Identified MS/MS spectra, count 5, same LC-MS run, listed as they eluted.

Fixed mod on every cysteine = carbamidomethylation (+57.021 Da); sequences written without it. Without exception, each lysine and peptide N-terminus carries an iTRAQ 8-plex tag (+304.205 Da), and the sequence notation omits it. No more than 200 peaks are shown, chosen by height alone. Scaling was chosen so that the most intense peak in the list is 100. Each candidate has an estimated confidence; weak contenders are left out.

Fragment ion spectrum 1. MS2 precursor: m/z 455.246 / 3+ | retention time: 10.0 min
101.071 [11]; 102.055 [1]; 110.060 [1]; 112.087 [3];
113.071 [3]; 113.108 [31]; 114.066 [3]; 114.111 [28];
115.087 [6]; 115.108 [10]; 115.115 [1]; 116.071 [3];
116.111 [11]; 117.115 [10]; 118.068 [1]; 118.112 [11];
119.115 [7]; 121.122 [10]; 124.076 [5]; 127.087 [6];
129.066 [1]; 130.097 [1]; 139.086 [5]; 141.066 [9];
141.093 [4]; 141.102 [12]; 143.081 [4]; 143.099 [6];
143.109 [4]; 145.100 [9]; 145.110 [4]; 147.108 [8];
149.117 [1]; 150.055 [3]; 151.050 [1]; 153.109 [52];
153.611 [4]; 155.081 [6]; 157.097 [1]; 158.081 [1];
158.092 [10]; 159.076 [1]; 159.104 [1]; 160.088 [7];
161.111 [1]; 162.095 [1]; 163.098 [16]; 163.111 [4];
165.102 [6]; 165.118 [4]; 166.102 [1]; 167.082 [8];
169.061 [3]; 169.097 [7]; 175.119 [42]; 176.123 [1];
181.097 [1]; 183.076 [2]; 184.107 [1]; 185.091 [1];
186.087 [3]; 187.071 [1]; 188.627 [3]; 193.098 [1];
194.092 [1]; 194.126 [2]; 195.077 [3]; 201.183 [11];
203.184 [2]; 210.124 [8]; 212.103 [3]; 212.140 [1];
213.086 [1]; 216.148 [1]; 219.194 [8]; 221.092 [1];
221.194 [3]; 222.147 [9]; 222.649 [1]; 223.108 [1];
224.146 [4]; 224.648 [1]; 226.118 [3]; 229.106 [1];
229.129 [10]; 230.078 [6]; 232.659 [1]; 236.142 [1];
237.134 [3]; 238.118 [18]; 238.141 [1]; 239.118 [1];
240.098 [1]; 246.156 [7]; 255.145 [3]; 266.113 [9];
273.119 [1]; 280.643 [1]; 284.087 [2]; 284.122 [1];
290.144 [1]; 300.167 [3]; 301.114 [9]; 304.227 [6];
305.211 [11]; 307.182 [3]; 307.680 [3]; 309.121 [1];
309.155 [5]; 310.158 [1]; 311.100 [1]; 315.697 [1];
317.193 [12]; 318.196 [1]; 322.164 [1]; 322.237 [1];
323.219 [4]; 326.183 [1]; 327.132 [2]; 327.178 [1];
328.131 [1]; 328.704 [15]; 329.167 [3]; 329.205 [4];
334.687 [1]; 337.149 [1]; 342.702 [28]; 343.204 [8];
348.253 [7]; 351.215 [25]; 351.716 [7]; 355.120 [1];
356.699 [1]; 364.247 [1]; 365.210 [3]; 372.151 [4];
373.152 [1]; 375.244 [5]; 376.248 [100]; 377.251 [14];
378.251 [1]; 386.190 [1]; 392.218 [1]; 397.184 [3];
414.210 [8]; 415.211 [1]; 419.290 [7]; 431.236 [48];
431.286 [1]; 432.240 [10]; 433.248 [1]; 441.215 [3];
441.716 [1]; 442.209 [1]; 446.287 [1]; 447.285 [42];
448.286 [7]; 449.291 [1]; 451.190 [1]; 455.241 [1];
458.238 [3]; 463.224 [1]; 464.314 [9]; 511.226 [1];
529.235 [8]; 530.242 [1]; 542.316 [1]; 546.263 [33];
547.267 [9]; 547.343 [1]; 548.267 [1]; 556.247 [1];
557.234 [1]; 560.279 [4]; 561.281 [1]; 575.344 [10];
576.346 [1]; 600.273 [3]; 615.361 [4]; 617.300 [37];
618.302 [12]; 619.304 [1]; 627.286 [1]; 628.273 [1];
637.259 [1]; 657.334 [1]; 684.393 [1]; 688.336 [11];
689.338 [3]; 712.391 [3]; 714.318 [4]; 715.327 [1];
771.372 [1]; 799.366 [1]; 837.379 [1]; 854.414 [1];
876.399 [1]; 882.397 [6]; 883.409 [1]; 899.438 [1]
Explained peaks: 175.119 -> y_1 +R, 246.156 -> y_2 +A, 317.193 -> y_3 +A, 431.236 -> y_4 +N, 546.263 -> y_5 +D, 617.300 -> y_6 +A, 309.155 -> y_6++, 688.336 -> y_7 +A, 376.248 -> b_1 +A, 447.285 -> b_2 +A, 575.344 -> b_3 +Q, 158.092 -> y_1-NH3, 229.129 -> y_2-NH3, 300.167 -> y_3-NH3, 414.210 -> y_4-NH3, 529.235 -> y_5-NH3, 600.273 -> y_6-NH3, 771.372 -> y_8-H2O, 386.190 -> y_8-H2O++, 899.438 -> y_9-H2O, 348.253 -> a_1, 419.290 -> a_2, 115.087 -> AA-CO internal, 143.081 -> AA internal, 159.076 -> AD-CO internal, 186.087 -> NA internal, 187.071 -> AD internal, 230.078 -> DN internal, 301.114 -> ADN internal, 372.151 -> AADN internal, 101.071 -> imm. Q, 112.087 -> imm. R-NH3, 305.211 -> whole tag, 113.108 -> tag reporter, 114.111 -> tag reporter, 115.108 -> tag reporter, 115.115 -> tag reporter, 116.111 -> tag reporter, 117.115 -> tag reporter, 118.112 -> tag reporter, 119.115 -> tag reporter, 121.122 -> tag reporter, 176.123 -> y_1 M+1, 318.196 -> y_3 M+1, 373.152 -> AADN internal M+1, 377.251 -> b_1 M+1, 378.251 -> b_1 M+2, 415.211 -> y_4-NH3 M+1, 432.240 -> y_4 M+1, 433.248 -> y_4 M+2, 448.286 -> b_2 M+1, 449.291 -> b_2 M+2, 530.242 -> y_5-NH3 M+1, 547.267 -> y_5 M+1, 548.267 -> y_5 M+2, 576.346 -> b_3 M+1, 618.302 -> y_6 M+1, 619.304 -> y_6 M+2, 689.338 -> y_7 M+1
Best hit: AAQTAADNAAR
Estimated probability: 0.99
Elemental formula: C48[13C]7H94N19[15N]O20
Cleavages seen: 10 of 10
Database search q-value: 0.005
Protein match: Small ribosomal subunit protein uS11 (rpsK, B0JY39)
Protein positions: 63-73
Neutral mass: 1362.716 Da

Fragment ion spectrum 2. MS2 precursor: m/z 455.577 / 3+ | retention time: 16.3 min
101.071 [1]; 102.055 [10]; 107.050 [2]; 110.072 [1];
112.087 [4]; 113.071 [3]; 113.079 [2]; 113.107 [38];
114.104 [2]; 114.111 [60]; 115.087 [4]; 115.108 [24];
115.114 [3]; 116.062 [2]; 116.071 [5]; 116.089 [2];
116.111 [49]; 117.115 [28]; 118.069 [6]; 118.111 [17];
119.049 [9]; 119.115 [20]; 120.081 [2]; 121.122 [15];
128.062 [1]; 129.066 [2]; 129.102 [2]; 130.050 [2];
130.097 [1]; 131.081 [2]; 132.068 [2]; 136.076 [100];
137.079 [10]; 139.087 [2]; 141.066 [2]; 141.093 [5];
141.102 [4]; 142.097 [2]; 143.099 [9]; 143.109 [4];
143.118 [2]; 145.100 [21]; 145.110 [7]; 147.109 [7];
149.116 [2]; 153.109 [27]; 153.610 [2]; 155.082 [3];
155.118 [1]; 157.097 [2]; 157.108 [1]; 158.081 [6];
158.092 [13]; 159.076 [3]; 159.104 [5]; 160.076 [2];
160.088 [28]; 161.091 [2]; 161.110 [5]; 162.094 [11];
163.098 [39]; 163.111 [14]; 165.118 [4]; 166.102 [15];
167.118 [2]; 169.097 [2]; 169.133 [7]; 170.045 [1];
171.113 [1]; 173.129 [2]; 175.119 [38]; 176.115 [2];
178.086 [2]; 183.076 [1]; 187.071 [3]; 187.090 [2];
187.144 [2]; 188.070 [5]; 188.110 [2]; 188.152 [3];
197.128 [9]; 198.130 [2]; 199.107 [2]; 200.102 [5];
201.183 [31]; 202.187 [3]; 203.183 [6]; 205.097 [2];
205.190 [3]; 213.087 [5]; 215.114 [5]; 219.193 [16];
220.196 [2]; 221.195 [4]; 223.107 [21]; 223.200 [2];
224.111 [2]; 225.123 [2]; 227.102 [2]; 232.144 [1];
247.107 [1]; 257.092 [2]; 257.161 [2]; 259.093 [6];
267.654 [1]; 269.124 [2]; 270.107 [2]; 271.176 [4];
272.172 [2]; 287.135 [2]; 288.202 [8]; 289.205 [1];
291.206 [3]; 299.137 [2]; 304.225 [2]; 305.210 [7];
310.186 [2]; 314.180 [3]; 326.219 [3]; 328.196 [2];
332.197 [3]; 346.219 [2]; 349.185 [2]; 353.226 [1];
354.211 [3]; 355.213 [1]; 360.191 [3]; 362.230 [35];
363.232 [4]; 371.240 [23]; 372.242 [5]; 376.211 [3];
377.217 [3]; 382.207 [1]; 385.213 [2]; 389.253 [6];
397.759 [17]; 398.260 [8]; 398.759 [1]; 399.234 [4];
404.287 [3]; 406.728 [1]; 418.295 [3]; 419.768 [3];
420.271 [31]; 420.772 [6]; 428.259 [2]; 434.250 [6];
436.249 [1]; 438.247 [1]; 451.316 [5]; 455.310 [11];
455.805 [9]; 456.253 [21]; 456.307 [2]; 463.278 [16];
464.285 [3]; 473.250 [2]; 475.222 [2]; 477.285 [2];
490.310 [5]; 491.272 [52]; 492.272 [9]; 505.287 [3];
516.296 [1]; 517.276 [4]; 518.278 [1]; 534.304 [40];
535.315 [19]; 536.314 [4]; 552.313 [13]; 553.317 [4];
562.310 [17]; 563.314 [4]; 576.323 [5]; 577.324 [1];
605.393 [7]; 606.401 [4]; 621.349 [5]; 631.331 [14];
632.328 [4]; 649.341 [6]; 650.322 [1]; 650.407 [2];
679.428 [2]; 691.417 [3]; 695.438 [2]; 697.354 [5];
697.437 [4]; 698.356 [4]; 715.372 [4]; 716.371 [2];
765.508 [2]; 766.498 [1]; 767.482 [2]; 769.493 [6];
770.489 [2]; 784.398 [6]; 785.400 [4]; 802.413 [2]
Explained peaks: 175.119 -> y_1 +R, 288.202 -> y_2 +L, 389.253 -> y_3 +T, 552.313 -> y_4 +Y, 715.372 -> y_5 +Y, 802.413 -> y_6 +S, 362.230 -> b_1 +G, 491.272 -> b_2 +E, 562.310 -> b_3 +A, 649.341 -> b_4 +S, 157.108 -> y_1-H2O, 158.092 -> y_1-NH3, 271.176 -> y_2-NH3, 371.240 -> y_3-H2O, 534.304 -> y_4-H2O, 267.654 -> y_4-H2O++, 697.354 -> y_5-H2O, 349.185 -> y_5-H2O++, 784.398 -> y_6-H2O, 631.331 -> b_4-H2O, 463.278 -> a_2, 621.349 -> a_4, 131.081 -> AS-CO internal, 141.066 -> AS-H2O internal, 159.076 -> AS internal, 102.055 -> imm. E, 112.087 -> imm. R-NH3, 136.076 -> imm. Y, 305.210 -> whole tag, 113.107 -> tag reporter, 114.104 -> tag reporter, 114.111 -> tag reporter, 115.108 -> tag reporter, 115.114 -> tag reporter, 116.111 -> tag reporter, 117.115 -> tag reporter, 118.111 -> tag reporter, 119.115 -> tag reporter, 121.122 -> tag reporter, 137.079 -> imm. Y M+1, 289.205 -> y_2 M+1, 363.232 -> b_1 M+1, 372.242 -> y_3-H2O M+1, 464.285 -> a_2 M+1, 492.272 -> b_2 M+1, 553.317 -> y_4 M+1, 563.314 -> b_3 M+1, 698.356 -> y_5-H2O M+1, 716.371 -> y_5 M+1, 785.400 -> y_6-H2O M+1
Best hit: GEASYYTLR selected as M+1
Estimated probability: 0.99
Elemental formula: C54[13C]7H94N15[15N]O19
Cleavages seen: 8 of 8
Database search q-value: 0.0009
Protein match: DUF427 domain-containing protein (MAE_06820, B0JPJ3)
Protein positions: 49-57
Neutral mass: 1363.709 Da (M+1 peak)

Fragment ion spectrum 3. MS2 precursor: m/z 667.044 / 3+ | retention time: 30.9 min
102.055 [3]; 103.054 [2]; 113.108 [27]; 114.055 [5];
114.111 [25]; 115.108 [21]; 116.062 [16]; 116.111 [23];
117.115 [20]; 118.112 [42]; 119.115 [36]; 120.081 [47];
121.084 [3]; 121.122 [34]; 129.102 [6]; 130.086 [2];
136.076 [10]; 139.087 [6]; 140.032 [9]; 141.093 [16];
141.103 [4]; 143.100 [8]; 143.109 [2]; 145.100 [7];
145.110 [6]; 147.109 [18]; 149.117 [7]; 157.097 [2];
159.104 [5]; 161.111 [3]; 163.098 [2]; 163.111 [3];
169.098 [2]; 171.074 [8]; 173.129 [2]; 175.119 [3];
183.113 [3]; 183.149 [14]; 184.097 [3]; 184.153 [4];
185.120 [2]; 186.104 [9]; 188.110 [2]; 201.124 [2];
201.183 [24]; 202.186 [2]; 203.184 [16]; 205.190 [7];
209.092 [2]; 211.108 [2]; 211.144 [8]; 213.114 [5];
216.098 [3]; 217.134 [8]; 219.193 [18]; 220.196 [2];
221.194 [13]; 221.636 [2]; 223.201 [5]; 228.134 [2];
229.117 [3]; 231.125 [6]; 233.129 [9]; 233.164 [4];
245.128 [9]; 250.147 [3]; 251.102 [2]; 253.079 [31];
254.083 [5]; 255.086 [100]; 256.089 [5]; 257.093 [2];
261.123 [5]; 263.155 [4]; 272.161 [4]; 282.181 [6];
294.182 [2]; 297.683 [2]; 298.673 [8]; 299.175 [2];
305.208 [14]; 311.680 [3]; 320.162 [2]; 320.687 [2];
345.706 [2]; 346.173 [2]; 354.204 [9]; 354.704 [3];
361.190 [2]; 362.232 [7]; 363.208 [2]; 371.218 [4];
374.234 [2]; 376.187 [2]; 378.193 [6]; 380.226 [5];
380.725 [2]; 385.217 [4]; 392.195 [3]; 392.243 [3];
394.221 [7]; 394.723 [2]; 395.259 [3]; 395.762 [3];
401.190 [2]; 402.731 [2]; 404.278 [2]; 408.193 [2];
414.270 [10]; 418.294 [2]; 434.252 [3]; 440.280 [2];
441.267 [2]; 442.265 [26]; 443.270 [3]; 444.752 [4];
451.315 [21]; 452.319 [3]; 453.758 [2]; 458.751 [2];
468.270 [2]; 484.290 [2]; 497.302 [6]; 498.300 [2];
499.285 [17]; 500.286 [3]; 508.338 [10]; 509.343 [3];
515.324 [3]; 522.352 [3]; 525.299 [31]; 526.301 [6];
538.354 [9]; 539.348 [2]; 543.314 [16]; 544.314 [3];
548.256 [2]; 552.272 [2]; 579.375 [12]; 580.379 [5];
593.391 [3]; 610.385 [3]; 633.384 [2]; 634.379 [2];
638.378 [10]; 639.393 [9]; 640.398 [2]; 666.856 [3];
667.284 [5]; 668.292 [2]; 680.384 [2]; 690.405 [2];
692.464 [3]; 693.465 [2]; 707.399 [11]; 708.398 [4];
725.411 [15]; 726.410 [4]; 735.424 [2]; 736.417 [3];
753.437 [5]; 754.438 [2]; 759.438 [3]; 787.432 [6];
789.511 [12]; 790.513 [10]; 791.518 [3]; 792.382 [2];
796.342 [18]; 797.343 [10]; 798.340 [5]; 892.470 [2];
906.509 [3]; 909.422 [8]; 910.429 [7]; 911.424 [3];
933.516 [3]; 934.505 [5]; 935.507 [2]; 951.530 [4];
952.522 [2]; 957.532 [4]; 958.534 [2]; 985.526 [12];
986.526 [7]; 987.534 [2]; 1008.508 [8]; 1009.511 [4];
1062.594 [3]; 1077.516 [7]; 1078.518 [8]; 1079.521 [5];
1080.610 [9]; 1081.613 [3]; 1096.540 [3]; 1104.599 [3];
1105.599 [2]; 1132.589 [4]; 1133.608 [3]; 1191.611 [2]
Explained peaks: 451.315 -> y_1 +K, 508.338 -> y_2 +G, 579.375 -> y_3 +A, 692.464 -> y_4 +L, 789.511 -> y_5 +P, 395.259 -> y_5++, 392.243 -> b_1 +S, 552.272 -> b_2 +C, 796.342 -> b_4 +DE, 909.422 -> b_5 +L, 1077.516 -> b_7-H2O, 102.055 -> imm. E, 113.108 -> tag reporter, 114.111 -> tag reporter, 115.108 -> tag reporter, 116.111 -> tag reporter, 117.115 -> tag reporter, 118.112 -> tag reporter, 119.115 -> tag reporter, 121.122 -> tag reporter, 395.762 -> y_5++ M+1, 452.319 -> y_1 M+1, 509.343 -> y_2 M+1, 580.379 -> y_3 M+1, 693.465 -> y_4 M+1, 790.513 -> y_5 M+1, 791.518 -> y_5 M+2, 797.343 -> b_4 M+1, 798.340 -> b_4 M+2, 910.429 -> b_5 M+1, 911.424 -> b_5 M+2, 1078.518 -> b_7-H2O M+1, 1079.521 -> b_7-H2O M+2
Best hit: SCDELVSIPLAGK selected as M+2
Estimated probability: 0.90
Elemental formula: C73[13C]14H149N21[15N]2O27S
Cleavages seen: 9 of 12
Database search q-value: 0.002
Protein match: Probable tRNA/rRNA methyltransferase (MAE_28400, B0JJM0)
Protein positions: 249-261
Neutral mass: 1998.110 Da (M+2 peak)

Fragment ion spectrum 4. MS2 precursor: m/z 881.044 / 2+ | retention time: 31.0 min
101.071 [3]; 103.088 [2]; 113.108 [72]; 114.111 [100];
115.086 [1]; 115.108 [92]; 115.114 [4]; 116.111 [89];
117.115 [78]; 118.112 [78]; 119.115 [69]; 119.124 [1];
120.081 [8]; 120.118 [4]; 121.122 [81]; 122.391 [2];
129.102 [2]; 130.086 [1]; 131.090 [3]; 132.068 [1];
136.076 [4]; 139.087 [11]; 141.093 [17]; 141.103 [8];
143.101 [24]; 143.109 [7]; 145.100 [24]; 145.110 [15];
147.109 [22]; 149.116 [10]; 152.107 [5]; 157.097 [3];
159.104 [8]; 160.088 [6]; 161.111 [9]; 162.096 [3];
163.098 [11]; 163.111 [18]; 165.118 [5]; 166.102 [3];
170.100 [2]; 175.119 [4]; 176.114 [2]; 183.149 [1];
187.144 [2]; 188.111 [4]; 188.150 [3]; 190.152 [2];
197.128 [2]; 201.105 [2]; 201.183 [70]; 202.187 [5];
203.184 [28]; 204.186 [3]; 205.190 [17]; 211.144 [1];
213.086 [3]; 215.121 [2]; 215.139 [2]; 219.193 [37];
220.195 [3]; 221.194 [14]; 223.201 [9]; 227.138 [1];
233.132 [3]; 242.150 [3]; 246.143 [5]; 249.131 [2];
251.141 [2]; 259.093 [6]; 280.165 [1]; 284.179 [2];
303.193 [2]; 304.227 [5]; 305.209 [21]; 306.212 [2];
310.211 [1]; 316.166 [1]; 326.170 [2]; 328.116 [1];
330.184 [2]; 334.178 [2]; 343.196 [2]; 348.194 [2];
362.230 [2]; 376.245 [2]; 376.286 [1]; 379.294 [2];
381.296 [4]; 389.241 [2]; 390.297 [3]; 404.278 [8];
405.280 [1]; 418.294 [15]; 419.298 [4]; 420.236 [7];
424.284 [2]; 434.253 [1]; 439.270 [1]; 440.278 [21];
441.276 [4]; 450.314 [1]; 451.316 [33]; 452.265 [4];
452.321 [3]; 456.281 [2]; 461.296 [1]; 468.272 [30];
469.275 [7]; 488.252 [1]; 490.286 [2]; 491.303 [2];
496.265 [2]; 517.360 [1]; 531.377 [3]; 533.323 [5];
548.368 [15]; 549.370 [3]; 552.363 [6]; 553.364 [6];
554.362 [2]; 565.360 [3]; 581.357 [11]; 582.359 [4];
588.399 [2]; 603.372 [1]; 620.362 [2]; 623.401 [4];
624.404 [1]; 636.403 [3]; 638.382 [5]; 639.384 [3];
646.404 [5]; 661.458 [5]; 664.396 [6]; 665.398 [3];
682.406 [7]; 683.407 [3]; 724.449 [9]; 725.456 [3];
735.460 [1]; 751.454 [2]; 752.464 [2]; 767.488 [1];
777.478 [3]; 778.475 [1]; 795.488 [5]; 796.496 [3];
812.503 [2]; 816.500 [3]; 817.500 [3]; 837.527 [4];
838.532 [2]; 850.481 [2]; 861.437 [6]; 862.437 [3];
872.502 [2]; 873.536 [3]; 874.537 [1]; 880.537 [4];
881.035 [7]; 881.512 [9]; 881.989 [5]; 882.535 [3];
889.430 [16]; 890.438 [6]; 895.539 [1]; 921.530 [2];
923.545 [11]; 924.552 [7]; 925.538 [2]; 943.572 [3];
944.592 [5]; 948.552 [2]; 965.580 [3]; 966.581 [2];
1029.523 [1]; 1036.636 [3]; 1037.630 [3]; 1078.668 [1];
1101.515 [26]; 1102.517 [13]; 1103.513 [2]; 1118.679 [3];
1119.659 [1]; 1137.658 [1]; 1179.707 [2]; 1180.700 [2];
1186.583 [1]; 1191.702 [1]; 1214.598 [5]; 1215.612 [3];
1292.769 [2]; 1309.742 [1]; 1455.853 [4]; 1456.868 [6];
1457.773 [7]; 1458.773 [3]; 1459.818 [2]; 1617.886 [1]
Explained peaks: 451.316 -> y_1 +K, 552.363 -> y_2 +T, 623.401 -> y_3 +A, 724.449 -> y_4 +T, 837.527 -> y_5 +I, 965.580 -> y_6 +Q, 1078.668 -> y_7 +L, 1179.707 -> y_8 +T, 468.272 -> b_1 +Y, 581.357 -> b_2 +L, 682.406 -> b_3 +T, 795.488 -> b_4 +L, 923.545 -> b_5 +Q, 1036.636 -> b_6 +I, 1137.658 -> b_7 +T, 1309.742 -> b_9 +AT, 948.552 -> y_6-NH3, 638.382 -> y_9-NH3++, 664.396 -> b_3-H2O, 777.478 -> b_4-H2O, 1119.659 -> b_7-H2O, 1191.702 -> b_8-NH3, 440.278 -> a_1, 767.488 -> a_4, 880.537 -> prec++, 101.071 -> imm. Q, 136.076 -> imm. Y, 305.209 -> whole tag, 113.108 -> tag reporter, 114.111 -> tag reporter, 115.108 -> tag reporter, 115.114 -> tag reporter, 116.111 -> tag reporter, 117.115 -> tag reporter, 118.112 -> tag reporter, 119.115 -> tag reporter, 120.118 -> tag reporter, 121.122 -> tag reporter, 306.212 -> whole tag M+1, 452.321 -> y_1 M+1, 469.275 -> b_1 M+1, 553.364 -> y_2 M+1, 554.362 -> y_2 M+2, 582.359 -> b_2 M+1, 624.404 -> y_3 M+1, 665.398 -> b_3-H2O M+1, 683.407 -> b_3 M+1, 725.456 -> y_4 M+1, 778.475 -> b_4-H2O M+1, 796.496 -> b_4 M+1, 838.532 -> y_5 M+1, 881.035 -> prec++ M+1, 924.552 -> b_5 M+1, 966.581 -> y_6 M+1, 1037.630 -> b_6 M+1, 1180.700 -> y_8 M+1
Best hit: YLTLQITATK selected as M+1
Estimated probability: 0.99
Elemental formula: C67[13C]14H138N18[15N]2O22
Cleavages seen: 9 of 9
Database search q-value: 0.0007
Protein match: Transketolase, central region (MAE_41400, B0JR93)
Protein positions: 61-70
Neutral mass: 1760.073 Da (M+1 peak)

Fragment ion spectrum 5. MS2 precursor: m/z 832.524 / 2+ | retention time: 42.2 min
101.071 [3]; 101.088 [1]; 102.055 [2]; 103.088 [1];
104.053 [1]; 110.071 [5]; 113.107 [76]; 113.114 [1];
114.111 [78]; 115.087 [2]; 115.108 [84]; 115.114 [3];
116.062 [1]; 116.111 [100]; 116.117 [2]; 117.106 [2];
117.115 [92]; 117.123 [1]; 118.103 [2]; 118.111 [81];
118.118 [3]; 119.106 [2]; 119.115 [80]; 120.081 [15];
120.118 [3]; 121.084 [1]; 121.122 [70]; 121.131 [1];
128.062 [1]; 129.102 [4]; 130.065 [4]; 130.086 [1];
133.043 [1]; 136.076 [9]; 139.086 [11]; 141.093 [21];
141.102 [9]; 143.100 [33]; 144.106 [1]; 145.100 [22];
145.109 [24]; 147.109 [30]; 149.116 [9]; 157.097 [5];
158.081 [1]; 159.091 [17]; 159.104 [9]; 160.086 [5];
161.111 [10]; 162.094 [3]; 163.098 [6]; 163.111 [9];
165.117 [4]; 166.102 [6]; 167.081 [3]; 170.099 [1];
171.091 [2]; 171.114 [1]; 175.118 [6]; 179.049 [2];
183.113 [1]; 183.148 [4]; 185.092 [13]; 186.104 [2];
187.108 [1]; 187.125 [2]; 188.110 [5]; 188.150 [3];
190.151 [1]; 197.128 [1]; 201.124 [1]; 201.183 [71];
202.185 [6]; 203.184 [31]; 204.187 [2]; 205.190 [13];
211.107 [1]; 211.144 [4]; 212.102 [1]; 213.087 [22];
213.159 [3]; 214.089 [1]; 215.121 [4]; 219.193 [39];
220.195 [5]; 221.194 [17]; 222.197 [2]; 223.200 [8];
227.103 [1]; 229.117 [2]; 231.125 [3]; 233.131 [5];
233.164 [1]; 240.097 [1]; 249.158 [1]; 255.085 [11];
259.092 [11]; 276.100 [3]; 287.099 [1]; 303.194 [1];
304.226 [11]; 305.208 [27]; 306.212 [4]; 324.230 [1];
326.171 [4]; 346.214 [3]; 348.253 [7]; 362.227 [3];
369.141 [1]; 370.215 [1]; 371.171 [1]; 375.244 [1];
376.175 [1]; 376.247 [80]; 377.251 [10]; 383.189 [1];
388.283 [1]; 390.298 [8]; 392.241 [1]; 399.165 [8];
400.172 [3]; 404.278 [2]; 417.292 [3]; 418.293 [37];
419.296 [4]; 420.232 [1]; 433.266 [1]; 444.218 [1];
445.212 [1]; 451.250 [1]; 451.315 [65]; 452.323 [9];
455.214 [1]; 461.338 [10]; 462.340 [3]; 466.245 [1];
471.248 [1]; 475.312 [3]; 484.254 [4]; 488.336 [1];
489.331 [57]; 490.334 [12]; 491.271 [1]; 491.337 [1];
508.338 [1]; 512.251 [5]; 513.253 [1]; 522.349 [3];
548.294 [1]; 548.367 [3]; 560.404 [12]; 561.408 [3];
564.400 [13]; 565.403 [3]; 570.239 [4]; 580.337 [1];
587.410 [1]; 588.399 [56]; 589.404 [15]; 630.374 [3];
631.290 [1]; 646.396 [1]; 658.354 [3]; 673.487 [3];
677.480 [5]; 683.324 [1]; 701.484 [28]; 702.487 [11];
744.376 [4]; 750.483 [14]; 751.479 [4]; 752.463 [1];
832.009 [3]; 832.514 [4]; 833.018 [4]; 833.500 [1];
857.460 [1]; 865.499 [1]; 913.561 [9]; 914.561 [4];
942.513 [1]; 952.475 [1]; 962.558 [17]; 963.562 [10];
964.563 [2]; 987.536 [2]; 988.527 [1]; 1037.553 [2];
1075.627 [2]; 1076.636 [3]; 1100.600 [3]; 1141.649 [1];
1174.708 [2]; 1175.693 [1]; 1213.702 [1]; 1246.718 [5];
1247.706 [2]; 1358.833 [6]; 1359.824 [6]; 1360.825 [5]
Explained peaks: 451.315 -> y_1 +K, 564.400 -> y_2 +L, 750.483 -> y_3 +W, 865.499 -> y_4 +D, 962.558 -> y_5 +P, 1174.708 -> y_7 +VL, 376.247 -> b_1 +A, 489.331 -> b_2 +L, 588.399 -> b_3 +V, 701.484 -> b_4 +L, 913.561 -> b_6 +PD, 348.253 -> a_1, 461.338 -> a_2, 560.404 -> a_3, 673.487 -> a_4, 326.171 -> LPD internal, 399.165 -> PDW internal, 512.251 -> LPDW internal, 159.091 -> imm. W, 113.107 -> tag reporter, 113.114 -> tag reporter, 114.111 -> tag reporter, 115.108 -> tag reporter, 115.114 -> tag reporter, 116.111 -> tag reporter, 116.117 -> tag reporter, 117.106 -> tag reporter, 117.115 -> tag reporter, 118.103 -> tag reporter, 118.111 -> tag reporter, 118.118 -> tag reporter, 119.106 -> tag reporter, 119.115 -> tag reporter, 120.118 -> tag reporter, 121.122 -> tag reporter, 377.251 -> b_1 M+1, 400.172 -> PDW internal M+1, 452.323 -> y_1 M+1, 462.340 -> a_2 M+1, 490.334 -> b_2 M+1, 491.337 -> b_2 M+2, 513.253 -> LPDW internal M+1, 561.408 -> a_3 M+1, 565.403 -> y_2 M+1, 589.404 -> b_3 M+1, 702.487 -> b_4 M+1, 914.561 -> b_6 M+1, 963.562 -> y_5 M+1, 964.563 -> y_5 M+2
Best hit: ALVLPDWLK selected as M+1
Estimated probability: 0.99
Elemental formula: C66[13C]14H131N17[15N]2O18
Cleavages seen: 8 of 8
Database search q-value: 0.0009
Neutral mass: 1663.033 Da (M+1 peak)

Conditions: The sample was taken from Microcystis aeruginosa. Sample details: strain: FACHB-905; material: cells; medium: BG-11 with varied phosphorus; time: 7 days; mixed conditions: phosphorus 5.4 mg/L (2 replicates), 0.054 mg/L (3 replicates), 0 mg/L (3 replicates); fraction: SCX fraction 5. The peptides come from proteins digested with trypsin. The fragmentation method was HCD, and the measurements were made on Q Exactive HF.